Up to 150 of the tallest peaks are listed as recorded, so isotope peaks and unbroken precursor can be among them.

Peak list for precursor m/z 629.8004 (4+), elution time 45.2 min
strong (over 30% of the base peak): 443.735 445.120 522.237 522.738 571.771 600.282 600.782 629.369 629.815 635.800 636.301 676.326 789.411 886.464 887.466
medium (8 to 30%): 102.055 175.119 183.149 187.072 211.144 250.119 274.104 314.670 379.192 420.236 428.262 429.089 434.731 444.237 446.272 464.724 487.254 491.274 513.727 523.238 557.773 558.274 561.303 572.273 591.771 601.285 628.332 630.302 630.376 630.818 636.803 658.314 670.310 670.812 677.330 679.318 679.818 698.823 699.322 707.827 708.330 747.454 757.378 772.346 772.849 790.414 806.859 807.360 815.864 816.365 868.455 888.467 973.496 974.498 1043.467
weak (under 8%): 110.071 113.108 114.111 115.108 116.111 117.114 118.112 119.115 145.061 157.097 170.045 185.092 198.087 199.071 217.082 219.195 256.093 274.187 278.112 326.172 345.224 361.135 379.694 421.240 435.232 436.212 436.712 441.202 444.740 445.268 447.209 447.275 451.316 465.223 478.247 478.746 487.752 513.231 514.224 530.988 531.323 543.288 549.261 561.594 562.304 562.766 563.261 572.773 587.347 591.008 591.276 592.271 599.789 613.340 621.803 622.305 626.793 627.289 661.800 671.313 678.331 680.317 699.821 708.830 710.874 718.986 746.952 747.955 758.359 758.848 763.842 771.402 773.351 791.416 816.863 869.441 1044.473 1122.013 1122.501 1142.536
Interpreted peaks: Imm-E = 102.055; Imm-H = 110.071; reporter = 113.108; reporter = 114.111; reporter = 115.108; reporter = 116.111; reporter = 117.114; reporter = 118.112; reporter = 119.115; internal-SG = 145.061; internal-VG = 157.097; y1+ = 175.119; internal-PL-CO = 183.149; internal-SP = 185.092; internal-GE = 187.072; internal-ES-H2O = 199.071; internal-PL = 211.144; internal-ES = 217.082; internal-SGE-H2O = 256.093; internal-SGE = 274.104; y2+ = 274.187; b3++ = 314.670; internal-PLD = 326.172; y3+ = 345.224; internal-SGES = 361.135; b4++ = 379.192; b4++ iso1 = 379.694; b1+ = 420.236; b1+ iso1 = 421.240; y4-H2O+ = 428.262; y8-H2O++ = 434.731; y8-H2O++ iso1 = 435.232; b5++ = 436.212; b5++ iso1 = 436.712; internal-PLDD = 441.202; y8++ = 443.735; y8++ iso1 = 444.237; y8++ iso2 = 444.740; y4+ = 446.272; y4+ iso1 = 447.275; b6++ = 464.724; b6++ iso1 = 465.223; y9-H2O++ = 478.247; y9-H2O++ iso1 = 478.746; y9++ = 487.254; y9++ iso1 = 487.752; b2+ = 491.274; b7-H2O++ = 513.231; b7-NH3++ = 513.727; b7-NH3++ iso1 = 514.224; b7++ = 522.237; b7++ iso1 = 522.738; b7++ iso2 = 523.238; y5-H2O+ = 543.288; y5+ = 561.303; y5+ iso1 = 562.304; b8-H2O++ = 562.766; b8-H2O++ iso1 = 563.261; b8++ = 571.771; b8++ iso1 = 572.273; b8++ iso2 = 572.773; b9-H2O++ = 591.276; b9-NH3++ = 591.771; b9-NH3++ iso1 = 592.271; b9++ = 600.282; b9++ iso1 = 600.782; b9++ iso2 = 601.285; b10-H2O++ = 626.793; b10-NH3++ = 627.289; b10++ = 635.800; b10++ iso1 = 636.301; b10++ iso2 = 636.803; y6-H2O+ = 658.314; b11-H2O++ = 670.310; b11-H2O++ iso1 = 670.812; b11-H2O++ iso2 = 671.313; y6+ = 676.326; y6+ iso1 = 677.330; y6+ iso2 = 678.331; b11++ = 679.318; b11++ iso1 = 679.818; b11++ iso2 = 680.317; b12-H2O++ = 698.823; b12-H2O++ iso1 = 699.322; b12-H2O++ iso2 = 699.821; b12++ = 707.827; b12++ iso1 = 708.330; b12++ iso2 = 708.830; b4+ = 757.378; b13-NH3++ = 763.842; y7-H2O+ = 771.402; b13++ = 772.346; b13++ iso1 = 772.849; b13++ iso2 = 773.351; y7+ = 789.411; y7+ iso1 = 790.414; y7+ iso2 = 791.416; b14-H2O++ = 806.859; b14-H2O++ iso1 = 807.360; b14++ = 815.864; b14++ iso1 = 816.365; b14++ iso2 = 816.863; y8-H2O+ = 868.455; y8-NH3+ = 869.441; y8+ = 886.464; y8+ iso1 = 887.466; y8+ iso2 = 888.467; y9+ = 973.496; y9+ iso1 = 974.498; b7+ = 1043.467; b7+ iso1 = 1044.473; b20++ = 1122.013; b20++ iso1 = 1122.501; b8+ = 1142.536
Proposed sequence: (+304.21)-DAHENGDVGASGESPLDDTAVR
Match confidence: firm
PTMs: an iTRAQ 8-plex tag on the N-terminus; Calculated mass: 2515.1730 Da; Cleavages seen: 21 of 21; Neutral mass: 2515.172 Da; Residues the ladder does not order: none

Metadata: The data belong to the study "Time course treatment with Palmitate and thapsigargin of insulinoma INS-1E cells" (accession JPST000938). Origin (species): Rattus rattus. The peptides result from digestion with trypsin. MS/MS on LTQ Orbitrap Velos, fragmentation by HCD.